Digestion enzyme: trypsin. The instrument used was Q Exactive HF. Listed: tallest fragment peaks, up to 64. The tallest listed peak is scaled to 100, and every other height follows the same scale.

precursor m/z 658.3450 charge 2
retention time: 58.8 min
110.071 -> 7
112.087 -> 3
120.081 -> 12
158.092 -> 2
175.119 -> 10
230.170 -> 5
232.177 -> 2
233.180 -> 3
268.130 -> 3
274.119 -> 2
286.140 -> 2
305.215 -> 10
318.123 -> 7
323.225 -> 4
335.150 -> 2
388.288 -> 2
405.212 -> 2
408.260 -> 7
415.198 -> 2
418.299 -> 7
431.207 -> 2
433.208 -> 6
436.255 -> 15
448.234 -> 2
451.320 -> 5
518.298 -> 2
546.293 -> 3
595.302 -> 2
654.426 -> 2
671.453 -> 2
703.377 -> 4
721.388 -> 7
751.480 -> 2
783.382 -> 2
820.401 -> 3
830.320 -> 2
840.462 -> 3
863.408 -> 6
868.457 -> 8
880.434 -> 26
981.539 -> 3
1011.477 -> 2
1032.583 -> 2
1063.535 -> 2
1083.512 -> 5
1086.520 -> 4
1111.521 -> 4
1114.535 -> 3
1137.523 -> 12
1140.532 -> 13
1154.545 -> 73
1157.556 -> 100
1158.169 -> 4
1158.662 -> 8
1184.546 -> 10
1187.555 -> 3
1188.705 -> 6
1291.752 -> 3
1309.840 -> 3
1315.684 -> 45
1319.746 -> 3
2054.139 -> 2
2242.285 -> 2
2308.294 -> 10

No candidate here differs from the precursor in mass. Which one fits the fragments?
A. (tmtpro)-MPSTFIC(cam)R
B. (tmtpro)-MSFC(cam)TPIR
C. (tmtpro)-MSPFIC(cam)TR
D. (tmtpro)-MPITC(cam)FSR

A, that is, (tmtpro)-MPSTFIC(cam)R.

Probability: 0.99
Interpreted peaks: y1 = 175.119, y2 = 335.150, y3 = 448.234, y4 = 595.302, y6 = 783.382, y7 = 880.434, b1 = 436.255, b4 = 721.388, b5 = 868.457, b6 = 981.539, y1-NH3 = 158.092, y2-NH3 = 318.123, y3-NH3 = 431.207, y7-NH3 = 863.408, b4-H2O = 703.377, a1 = 408.260, a5 = 840.462, precursor = 1315.684, internal PST-H2O = 268.130, internal PST = 286.140, internal PSTF = 433.208, internal PSTFI = 546.293, imm R-NH3 = 112.087, imm F = 120.081, whole tag = 305.215